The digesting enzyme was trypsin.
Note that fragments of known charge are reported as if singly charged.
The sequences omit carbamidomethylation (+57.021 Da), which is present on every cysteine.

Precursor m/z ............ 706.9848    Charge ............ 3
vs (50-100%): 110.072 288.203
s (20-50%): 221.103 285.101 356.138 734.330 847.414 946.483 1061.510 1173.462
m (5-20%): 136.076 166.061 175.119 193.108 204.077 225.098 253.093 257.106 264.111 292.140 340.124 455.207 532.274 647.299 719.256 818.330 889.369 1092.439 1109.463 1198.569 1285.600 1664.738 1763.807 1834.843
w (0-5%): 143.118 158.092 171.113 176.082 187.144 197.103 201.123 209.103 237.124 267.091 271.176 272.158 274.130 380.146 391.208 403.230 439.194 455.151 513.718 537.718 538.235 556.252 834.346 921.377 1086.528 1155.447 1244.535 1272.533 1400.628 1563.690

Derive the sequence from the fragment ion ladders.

The precursor ion at m/z 706.9848 carries charge 3+, so its neutral mass is 2117.933 Da.

y series (read from the C-terminus; start 19.018, water plus a proton):
y1 175.119: +156.101 = R
y2 288.203: +113.084 = L/I
y3 403.230: +115.027 = D
y4 532.274: +129.044 = E
y5 647.299: +115.025 = D
y6 734.330: +87.031 = S
y7 847.414: +113.084 = L/I
y8 946.483: +99.069 = V
y9 1061.510: +115.027 = D
y10 1198.569: +137.059 = H
y11 1285.600: +87.031 = S
y12 1400.628: +115.028 = D
y13 1563.690: +163.062 = Y
y14 1664.738: +101.048 = T
y15 1763.807: +99.069 = V
y16 1834.843: +71.036 = A
How far from the last y ion to MH+? 284.10 = perhaps H + M(+15.99) (order unknown)

From the N-terminus, the b series, with one proton (1.007) as its origin:
b2 285.101: +284.094 = perhaps H + M(+15.99) (order unknown)
b3 356.138: +71.037 = A
b4 455.207: +99.069 = V
b5 556.252: +101.045 = T
b7 834.346: +278.094 = perhaps D + Y, or F + M, or M + M(+15.99) (order unknown)
b8 921.377: +87.031 = S
b10 1173.462: +252.085 = perhaps D + H (order unknown)
b11 1272.533: +99.071 = V

Combined: [gap 284.094]AVTYDSHDVLSDEDLR. These steps give only the mass of each gap. Leu and Ile weigh the same, so both are written L.

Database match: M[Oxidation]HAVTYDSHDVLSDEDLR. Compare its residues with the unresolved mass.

M[Oxidation]H accounts for the 284.094 gap (calc. 284.094).
The whole peptide comes to 2117.932 Da, against 2117.933 measured.

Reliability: very high
Fragment ions: 110.072 [Imm-H]; 136.076 [Imm-Y]; 143.118 [int. AV-28]; 158.092 [y1-17]; 171.113 [int. AV]; 175.119 [y1]; 197.103 [int. SH-28]; 201.123 [int. VT]; 209.103 [int. HA]; 221.103 [b2-64]; 225.098 [int. SH]; 253.093 [int. HD]; 257.106 [a2]; 267.091 [b2-18]; 271.176 [y2-17]; 272.158 [int. AVT]; 285.101 [b2]; 288.203 [y2]; 292.140 [b3-64]; 340.124 [int. DSH]; 356.138 [b3]; 380.146 [int. TYD]; 391.208 [b4-64]; 403.230 [y3]; 439.194 [int. SHDV]; 455.151 [int. DSHD]; 455.207 [b4]; 532.274 [y4]; 556.252 [b5]; 647.299 [y5]; 734.330 [y6]; 834.346 [b7]; 847.414 [y7]; 921.377 [b8]; 946.483 [y8]; 1061.510 [y9]; 1109.463 [b10-64]; 1155.447 [b10-18]; 1173.462 [b10]; 1198.569 [y10]; 1244.535 [a11]; 1272.533 [b11]; 1285.600 [y11]; 1400.628 [y12]; 1563.690 [y13]; 1664.738 [y14]; 1763.807 [y15]; 1834.843 [y16]